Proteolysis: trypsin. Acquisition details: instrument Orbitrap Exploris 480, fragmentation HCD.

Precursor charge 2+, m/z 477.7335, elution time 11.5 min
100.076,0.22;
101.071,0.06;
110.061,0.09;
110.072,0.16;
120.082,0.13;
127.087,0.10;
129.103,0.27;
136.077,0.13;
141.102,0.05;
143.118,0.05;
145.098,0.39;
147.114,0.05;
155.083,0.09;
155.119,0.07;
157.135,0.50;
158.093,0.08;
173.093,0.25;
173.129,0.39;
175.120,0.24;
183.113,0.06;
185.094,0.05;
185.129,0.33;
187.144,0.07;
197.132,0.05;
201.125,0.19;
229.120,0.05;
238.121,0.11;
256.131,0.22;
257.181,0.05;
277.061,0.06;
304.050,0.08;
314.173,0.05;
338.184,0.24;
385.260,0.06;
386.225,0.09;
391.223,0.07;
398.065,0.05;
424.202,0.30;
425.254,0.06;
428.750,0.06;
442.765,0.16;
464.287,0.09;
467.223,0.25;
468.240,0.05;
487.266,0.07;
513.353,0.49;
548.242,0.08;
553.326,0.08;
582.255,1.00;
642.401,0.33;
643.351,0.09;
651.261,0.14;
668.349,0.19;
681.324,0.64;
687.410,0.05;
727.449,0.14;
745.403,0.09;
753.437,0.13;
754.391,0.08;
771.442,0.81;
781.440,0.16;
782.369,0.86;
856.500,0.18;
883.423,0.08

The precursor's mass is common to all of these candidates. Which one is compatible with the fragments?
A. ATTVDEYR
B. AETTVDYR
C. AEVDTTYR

Candidate A. b and y ions with a match: 8 for A, 3 for B and 3 for C.

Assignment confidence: 0.99
Interpreted peaks:
y4	582.255
y6	782.369
y5	681.324
a2	145.098
b2	173.093
y3	467.223
y1	175.120
y2	338.184
b3-H2O	256.131
Y immonium	136.077
b2-H2O	155.083
y7	883.423
y1-NH3	158.093